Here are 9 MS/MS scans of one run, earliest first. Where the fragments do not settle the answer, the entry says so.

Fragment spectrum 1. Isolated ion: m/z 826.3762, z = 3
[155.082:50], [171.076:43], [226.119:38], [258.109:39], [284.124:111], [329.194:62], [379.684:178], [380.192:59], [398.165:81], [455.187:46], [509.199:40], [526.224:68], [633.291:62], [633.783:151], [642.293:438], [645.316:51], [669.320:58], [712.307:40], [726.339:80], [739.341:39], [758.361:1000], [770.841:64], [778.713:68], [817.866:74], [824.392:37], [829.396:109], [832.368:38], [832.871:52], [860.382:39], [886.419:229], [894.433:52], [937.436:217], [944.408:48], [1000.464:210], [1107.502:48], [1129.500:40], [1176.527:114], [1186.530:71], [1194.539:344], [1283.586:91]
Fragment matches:
155.082	int GP
171.076	int P[+15.9949]G
226.119	int AGP
258.109	int P[+15.9949]GS
284.124	int PGE
329.194	y3
379.684	y7++
398.165	b5
455.187	int PGENG
526.224	b7
633.291	y13-H2O++
633.783	y13-NH3++
642.293	y13++
645.316	y6
739.341	b17++
758.361	y7
770.841	y16++
829.396	y8
860.382	b20++
886.419	y9
937.436	b11
1000.464	y10
1107.502	b13
1129.500	y11
1176.527	b14-H2O
1186.530	y12
1194.539	b14
1283.586	y13
First choice: GDAGPAGPKGEP[+15.9949]GSPGENGAP[+15.9949]GQMGPR (prob. 0.70)
Measured neutral mass: 2476.107 Da

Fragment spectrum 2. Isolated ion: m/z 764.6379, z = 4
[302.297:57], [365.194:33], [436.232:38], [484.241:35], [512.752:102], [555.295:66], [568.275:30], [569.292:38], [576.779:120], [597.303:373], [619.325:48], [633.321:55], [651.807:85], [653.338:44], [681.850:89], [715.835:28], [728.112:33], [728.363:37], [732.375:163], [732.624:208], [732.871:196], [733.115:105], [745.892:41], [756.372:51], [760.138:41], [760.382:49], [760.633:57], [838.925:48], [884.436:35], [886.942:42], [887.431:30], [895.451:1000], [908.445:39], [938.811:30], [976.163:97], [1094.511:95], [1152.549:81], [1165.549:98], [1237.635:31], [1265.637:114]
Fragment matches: nothing assigned
First choice: none found
Measured neutral mass: 3054.522 Da

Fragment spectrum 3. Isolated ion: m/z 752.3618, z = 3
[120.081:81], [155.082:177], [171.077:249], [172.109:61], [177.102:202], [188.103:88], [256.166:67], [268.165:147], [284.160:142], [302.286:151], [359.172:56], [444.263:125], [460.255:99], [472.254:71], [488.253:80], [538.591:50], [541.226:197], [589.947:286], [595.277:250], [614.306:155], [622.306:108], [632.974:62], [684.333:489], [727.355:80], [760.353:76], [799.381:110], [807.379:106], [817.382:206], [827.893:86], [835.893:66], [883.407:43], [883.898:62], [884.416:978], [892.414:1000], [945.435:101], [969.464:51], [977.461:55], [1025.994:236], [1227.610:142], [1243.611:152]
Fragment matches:
120.081	imm(F)
177.102	a2
268.165	int PGL
284.160	int GLP[+15.9949]
359.172	b4
444.263	a5
472.254	b5
541.226	int P[+15.9949]GPSGE
622.306	y13++
684.333	y22+++
760.353	y8
799.381	y9-H2O
807.379	y17++
817.382	y9
835.893	y18++
883.407	y19-H2O++
883.898	y19-NH3++
892.414	y19++
945.435	y10
977.461	y21++
1025.994	y22++
1243.611	y13
First choice: GFPGLP[+15.9949]GPSGEP[+15.9949]GKQGPSGASGER (prob. 0.25); else GFP[+15.9949]GLP[+15.9949]GPSGEPGKQGPSGASGER (prob. 0.05)
Measured neutral mass: 2254.064 Da

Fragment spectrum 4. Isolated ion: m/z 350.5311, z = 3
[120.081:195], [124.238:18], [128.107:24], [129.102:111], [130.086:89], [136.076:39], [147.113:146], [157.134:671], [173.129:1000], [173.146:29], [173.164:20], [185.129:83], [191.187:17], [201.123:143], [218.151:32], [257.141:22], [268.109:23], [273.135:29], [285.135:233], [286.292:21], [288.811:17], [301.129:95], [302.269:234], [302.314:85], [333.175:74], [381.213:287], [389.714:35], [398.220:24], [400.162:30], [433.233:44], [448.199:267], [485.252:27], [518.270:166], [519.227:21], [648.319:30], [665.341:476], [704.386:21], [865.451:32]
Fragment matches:
120.081	imm(F)
129.102	y1-H2O
130.086	y1-NH3
136.076	imm(Y)
147.113	y1
157.134	a2
185.129	b2
201.123	y2-NH3
218.151	y2
257.141	int FH-CO
273.135	int HY-CO
285.135	int FH
301.129	int HY
333.175	y5++
381.213	y3
389.714	y6++
398.220	int IFH
433.233	y7++
448.199	int FHY
485.252	int SIFH
518.270	y4
648.319	y5-NH3
665.341	y5
865.451	y7
First choice: AISIFHYAK (prob. 0.99)
Elemental formula: C51H76N12O12
Mass error: +0.9 ppm
Matched intensity: 68%
Protein match: Myelin protein P0 (MPZ, P25189)
Measured neutral mass: 1048.571 Da

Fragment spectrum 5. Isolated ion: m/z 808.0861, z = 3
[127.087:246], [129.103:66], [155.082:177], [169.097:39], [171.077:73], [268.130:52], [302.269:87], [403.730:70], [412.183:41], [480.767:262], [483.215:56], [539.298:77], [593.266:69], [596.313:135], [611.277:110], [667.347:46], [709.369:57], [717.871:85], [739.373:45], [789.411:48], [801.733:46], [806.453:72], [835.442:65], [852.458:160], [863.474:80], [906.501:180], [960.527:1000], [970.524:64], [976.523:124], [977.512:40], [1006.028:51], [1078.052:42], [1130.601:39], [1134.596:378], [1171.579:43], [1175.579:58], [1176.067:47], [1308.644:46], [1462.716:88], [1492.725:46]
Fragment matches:
127.087	a2
155.082	b2
169.097	int AP
171.077	int P[+15.9949]G
268.130	b3
403.730	y8++
412.183	b5
480.767	y10++
483.215	b6
539.298	y5
593.266	b8-H2O
596.313	y6
611.277	b8
789.411	y8-NH3
806.453	y8
863.474	y9
906.501	y19++
960.527	y10
970.524	y21++
1006.028	y22++
1078.052	y24++
1134.596	y25++
1462.716	b17
First choice: GPP[+15.9949]GSAGAPGKDGLNGLPGPIGPP[+15.9949]GPR (prob. 0.35)
Measured neutral mass: 2421.236 Da

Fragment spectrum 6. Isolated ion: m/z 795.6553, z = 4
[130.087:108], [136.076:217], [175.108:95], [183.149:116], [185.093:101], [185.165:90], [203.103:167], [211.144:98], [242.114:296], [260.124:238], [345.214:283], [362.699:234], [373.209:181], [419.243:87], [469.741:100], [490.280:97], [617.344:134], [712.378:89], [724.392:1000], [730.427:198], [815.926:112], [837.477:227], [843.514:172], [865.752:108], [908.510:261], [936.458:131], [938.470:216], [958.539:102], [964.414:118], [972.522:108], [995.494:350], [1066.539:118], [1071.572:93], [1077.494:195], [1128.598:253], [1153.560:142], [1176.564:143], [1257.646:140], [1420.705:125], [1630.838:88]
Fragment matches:
136.076	imm(Y)
175.108	a2
183.149	int PI-CO
185.093	b2-H2O
203.103	b2
211.144	int PI
242.114	b3-H2O
260.124	b3
345.214	a4
362.699	y6++
373.209	b4
419.243	y3
490.280	y4
724.392	y6
815.926	y14++
837.477	y7
865.752	y24+++
908.510	y8
936.458	y26+++
1071.572	y9
1128.598	y10
1257.646	y11
1420.705	y12
1630.838	y14
First choice: TTGIVLDSGDGVTHN[-17.0265]VPIYEGYALPHAIMR (prob. 0.30)
Measured neutral mass: 3178.592 Da

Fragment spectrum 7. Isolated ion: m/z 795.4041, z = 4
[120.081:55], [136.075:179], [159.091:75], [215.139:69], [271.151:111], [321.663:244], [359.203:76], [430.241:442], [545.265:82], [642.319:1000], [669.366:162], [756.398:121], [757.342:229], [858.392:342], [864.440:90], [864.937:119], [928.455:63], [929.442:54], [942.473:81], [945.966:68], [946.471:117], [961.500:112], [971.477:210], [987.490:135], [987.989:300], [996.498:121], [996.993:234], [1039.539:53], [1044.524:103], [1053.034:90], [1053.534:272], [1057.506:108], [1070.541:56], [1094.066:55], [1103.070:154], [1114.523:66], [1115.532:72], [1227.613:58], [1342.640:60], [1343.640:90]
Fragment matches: nothing assigned
First choice: unidentified
Measured neutral mass: 3177.587 Da

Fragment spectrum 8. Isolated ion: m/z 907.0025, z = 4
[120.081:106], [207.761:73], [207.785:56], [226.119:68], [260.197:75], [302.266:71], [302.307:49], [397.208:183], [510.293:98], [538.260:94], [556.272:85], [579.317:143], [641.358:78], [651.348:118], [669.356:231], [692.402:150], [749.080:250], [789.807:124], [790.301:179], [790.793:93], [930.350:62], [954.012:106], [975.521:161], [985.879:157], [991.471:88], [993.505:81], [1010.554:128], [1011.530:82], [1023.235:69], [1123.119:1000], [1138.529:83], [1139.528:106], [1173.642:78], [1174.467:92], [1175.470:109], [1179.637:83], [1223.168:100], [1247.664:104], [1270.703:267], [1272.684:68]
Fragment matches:
226.119	int PQ
260.197	y2
397.208	int PALD
510.293	int PALDL
538.260	b7-H2O
556.272	b7
641.358	a8
651.348	b8-H2O
669.356	b8
692.402	y14++
749.080	y22+++
954.012	y19++
1010.554	y20++
1023.235	y30+++
1123.119	y22++
1173.642	y12
1179.637	y23++
1223.168	y24++
1247.664	b14-H2O
1270.703	y13
First choice: GAGEAGLLPALDLSIPQLSLDAHLPSGKVEVAGADLK picked at isotope +2 (prob. 0.90)
Elemental formula: C161H268N42O52
Matched intensity: 63%
Protein match: Periaxin (PRX, Q9BXM0)
Measured neutral mass: 3623.981 Da (M+2 peak)

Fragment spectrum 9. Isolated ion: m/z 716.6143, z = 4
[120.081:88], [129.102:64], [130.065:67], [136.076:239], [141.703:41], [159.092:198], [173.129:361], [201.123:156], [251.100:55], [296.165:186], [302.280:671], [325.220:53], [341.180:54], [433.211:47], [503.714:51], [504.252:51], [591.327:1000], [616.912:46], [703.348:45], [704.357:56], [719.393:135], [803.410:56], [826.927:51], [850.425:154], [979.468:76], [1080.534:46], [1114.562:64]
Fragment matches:
120.081	imm(F)
136.076	imm(Y)
159.092	imm(W)
173.129	a2
201.123	b2
296.165	y5++
433.211	b4-H2O
504.252	b5-H2O
591.327	y5
704.357	b7-H2O
719.393	y6
803.410	int PVKYWE
826.927	y13++
850.425	y7
979.468	y8
1114.562	y18++
First choice: SLYSAISLFNNPVKYWEMQPATFR picked at isotope +1 (prob. 0.90)
Elemental formula: C134H196N32O36S
Matched intensity: 71%
Protein match: Asporin (ASPN, Q9BXN1)
Measured neutral mass: 2862.428 Da (M+1 peak)

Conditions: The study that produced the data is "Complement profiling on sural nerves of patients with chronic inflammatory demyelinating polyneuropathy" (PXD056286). Organism(s): Homo sapiens. The sample: material: sural nerve. The protease here was trypsin. Instrument and fragmentation method: Q Exactive HF, HCD.